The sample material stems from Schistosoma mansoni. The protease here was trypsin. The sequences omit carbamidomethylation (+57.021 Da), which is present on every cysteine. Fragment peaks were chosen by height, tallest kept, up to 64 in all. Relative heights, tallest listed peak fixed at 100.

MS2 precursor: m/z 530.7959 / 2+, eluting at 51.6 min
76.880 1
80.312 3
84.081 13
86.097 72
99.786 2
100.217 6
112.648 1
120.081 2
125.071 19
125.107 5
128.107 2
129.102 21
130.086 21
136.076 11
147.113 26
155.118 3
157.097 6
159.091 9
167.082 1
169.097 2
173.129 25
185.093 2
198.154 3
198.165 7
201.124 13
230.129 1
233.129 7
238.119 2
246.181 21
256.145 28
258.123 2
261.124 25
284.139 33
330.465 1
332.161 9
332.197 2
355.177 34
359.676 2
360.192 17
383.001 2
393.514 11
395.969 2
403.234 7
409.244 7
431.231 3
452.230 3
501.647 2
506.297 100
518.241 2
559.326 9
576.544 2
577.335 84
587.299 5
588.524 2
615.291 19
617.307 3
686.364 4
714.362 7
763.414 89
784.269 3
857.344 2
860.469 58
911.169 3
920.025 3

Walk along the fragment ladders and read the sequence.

The precursor m/z of 530.7959 at charge 2+ translates to a neutral mass of 1059.577 Da.

Beginning at water plus a proton (19.018), read the y ions from the C-terminus:
y1 147.113: +128.095 = K
y2 246.181: +99.068 = V
y3 409.244: +163.063 = Y
y4 506.297: +97.053 = P
y5 577.335: +71.038 = A
y6 763.414: +186.079 = W
y7 860.469: +97.055 = P
Subtracting the last y ion from MH+: 200.12 = a gap that may be L/I + S, or T + V (this step gives no order)

These steps get as far as <gap 200.12>PWAPYVK, leaving the gaps open.

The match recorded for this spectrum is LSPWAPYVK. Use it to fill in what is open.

200.12 Da is LS, whose residues add up to 200.116.
The peptide's calculated mass is 1059.575 Da.

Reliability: firm
Fragment ions:
147.113 y1
246.181 y2
409.244 y3
506.297 y4
577.335 y5
763.414 y6
860.469 y7
201.124 b2
129.102 y1-H2O
130.086 y1-NH3
173.129 a2
157.097 int SP-CO
167.082 int SP-H2O
169.097 int AP
185.093 int SP
230.129 int WA-CO
233.129 int PY-CO
256.145 int PW-CO
258.123 int WA
261.124 int PY
284.139 int PW
332.161 int APY
355.177 int PWA
360.192 int PYV
431.231 int APYV
452.230 int PWAP
518.241 int WAPY
615.291 int PWAPY
714.362 int PWAPYV
84.081 immonium K-NH3
86.097 immonium L/I
136.076 immonium Y
159.091 immonium W